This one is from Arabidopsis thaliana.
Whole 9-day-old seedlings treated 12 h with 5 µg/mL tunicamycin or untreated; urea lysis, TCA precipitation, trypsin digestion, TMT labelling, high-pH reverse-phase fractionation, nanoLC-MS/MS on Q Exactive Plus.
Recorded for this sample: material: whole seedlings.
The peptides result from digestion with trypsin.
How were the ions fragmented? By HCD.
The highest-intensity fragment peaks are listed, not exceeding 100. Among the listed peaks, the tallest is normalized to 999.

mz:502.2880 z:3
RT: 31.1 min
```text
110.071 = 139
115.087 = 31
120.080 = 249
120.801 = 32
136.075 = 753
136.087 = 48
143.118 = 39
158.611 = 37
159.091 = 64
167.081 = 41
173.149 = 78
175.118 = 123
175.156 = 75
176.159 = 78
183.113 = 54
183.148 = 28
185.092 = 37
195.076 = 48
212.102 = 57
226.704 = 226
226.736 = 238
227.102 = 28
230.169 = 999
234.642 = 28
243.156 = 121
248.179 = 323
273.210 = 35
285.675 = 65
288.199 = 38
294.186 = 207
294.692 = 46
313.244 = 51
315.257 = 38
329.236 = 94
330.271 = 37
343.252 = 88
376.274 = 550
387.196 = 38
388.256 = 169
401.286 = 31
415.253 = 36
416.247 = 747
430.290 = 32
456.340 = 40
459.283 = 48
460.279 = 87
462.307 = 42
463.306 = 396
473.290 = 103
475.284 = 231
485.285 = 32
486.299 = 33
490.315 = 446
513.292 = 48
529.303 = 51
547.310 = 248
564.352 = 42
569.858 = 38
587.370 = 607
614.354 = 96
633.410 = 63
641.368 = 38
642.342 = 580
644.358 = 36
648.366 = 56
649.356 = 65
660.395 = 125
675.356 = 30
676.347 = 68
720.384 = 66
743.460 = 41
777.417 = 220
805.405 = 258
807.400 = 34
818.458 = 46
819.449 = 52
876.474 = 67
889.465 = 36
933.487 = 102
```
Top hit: (+229.16)-WPEYIPNK(+229.16) - 50%; or (+229.16)-WPEYLPNK(+229.16) - 50%
I/L variants: identical fragment masses.
Measured neutral mass: 1503.842 Da
Marked peaks (top candidate): 376.274 y1; 490.315 y2; 587.370 y3; 294.186 y3++; 416.247 b1; 642.342 b3; 805.405 b4; 473.290 y2-NH3; 285.675 y3-NH3++; 388.256 a1; 777.417 a4; 212.102 int. PN; 227.102 int. PE; 136.075 Y immonium; 159.091 W immonium; 230.169 tag ion; 294.692 y3++ isotope